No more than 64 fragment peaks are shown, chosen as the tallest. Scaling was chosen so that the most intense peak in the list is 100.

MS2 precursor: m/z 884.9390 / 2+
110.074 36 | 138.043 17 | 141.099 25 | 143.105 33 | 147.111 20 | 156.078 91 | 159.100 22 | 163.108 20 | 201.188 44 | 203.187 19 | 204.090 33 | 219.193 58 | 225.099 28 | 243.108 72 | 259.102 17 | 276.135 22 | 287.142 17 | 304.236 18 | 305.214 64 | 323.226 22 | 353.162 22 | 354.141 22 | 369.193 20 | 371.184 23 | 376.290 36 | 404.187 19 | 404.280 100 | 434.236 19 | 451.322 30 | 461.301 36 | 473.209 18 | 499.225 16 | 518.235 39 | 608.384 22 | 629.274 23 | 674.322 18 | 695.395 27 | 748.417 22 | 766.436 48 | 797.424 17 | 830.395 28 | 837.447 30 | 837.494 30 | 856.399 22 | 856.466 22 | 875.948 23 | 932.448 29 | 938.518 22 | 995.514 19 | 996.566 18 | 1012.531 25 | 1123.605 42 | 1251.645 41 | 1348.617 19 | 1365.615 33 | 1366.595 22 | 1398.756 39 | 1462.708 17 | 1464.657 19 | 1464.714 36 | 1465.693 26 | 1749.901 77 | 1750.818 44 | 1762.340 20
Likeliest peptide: [iTRAQ8plex]-VGFSAATGQQFQSH
Estimated probability: 99%
Close rivals: none
Matched intensity: 45%
Cleavages seen: 10 of 13
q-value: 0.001
Observed mass: 1767.863 Da
Peptide ends: one end was not made by the enzyme
Stretches of unproven order: F3-S4, A6-T7, G8-Q9
Peak labels:
* 404.280 = b1+
* 156.078 = y1+
* 243.108 = y2+
* 305.214 = whole tag
* 766.436 = b5+
* 1123.605 = b9+
* 1251.645 = b10+
* 1398.756 = b11+
* 518.235 = y4+
* 376.290 = a1+
* 461.301 = b2+
* 110.074 = H immonium
* 1365.615 = y13+
* 225.099 = y2-H2O+
* 695.395 = b4+
* 629.274 = y5-NH3+
* 875.948 = precursor-H2O++
* 748.417 = b5-H2O+
* 353.162 = y3-H2O+
* 276.135 = int(QF)
* 938.518 = b7+
* 354.141 = y3-NH3+

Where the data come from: Organism of origin: Arachis hypogaea. Sample conditions: run type: fraction series; material: shell; extract: high-pH reversed-phase peptide fraction; itraq channels: mixed treatment conditions. Proteolysis was carried out with trypsin. The measurements were made on TripleTOF 5600.